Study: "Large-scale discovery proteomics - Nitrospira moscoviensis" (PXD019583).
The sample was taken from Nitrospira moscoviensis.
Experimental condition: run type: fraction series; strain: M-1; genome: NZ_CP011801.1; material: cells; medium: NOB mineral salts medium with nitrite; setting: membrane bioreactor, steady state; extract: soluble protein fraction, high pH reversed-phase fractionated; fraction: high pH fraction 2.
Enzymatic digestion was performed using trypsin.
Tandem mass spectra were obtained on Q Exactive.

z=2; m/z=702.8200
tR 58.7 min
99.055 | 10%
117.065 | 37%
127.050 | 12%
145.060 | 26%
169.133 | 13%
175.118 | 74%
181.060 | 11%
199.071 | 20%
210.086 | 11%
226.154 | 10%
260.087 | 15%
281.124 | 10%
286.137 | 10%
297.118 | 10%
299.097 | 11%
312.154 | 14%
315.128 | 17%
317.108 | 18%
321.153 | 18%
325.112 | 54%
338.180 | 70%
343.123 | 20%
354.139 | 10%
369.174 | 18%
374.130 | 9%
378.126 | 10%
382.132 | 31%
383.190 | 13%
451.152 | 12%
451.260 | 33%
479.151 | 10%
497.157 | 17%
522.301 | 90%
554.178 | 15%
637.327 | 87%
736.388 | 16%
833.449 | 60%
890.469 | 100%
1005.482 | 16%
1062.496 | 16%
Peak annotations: 175.118 is y1 +R, 338.180 is y2 +Y, 451.260 is y3 +I, 522.301 is y4 +A, 637.327 is y5 +D, 736.388 is y6 +V, 833.449 is y7 +P, 890.469 is y8 +G, 199.071 is b2 +(pyro)-QS, 343.123 is b4 +GS, 321.153 is y2-NH3, 181.060 is b2-H2O, 325.112 is b4-H2O, 382.132 is b5-H2O, 497.157 is b6-H2O, 554.178 is b7-H2O, 315.128 is a4, 117.065 is int SG-CO, 127.050 is int SG-H2O, 145.060 is int SG, 260.087 is int SGD, 286.137 is int VDA, 312.154 is int PVD, 317.108 is int GSGD, 369.174 is int DGPV, 383.190 is int PVDA
Leading candidate: (pyro)-QSGSGDGPVDAIYR
Probability correct: 0.99
Molecular formula: C59H89N17O23
Share of listed intensity explained: 85%
Backbone bonds with an ion: 10 of 13
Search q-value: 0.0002
Source protein: 2-isopropylmalate synthase (leuA, A0A0K2G8K3)
Protein positions: 420-433
Observed mass: 1403.625 Da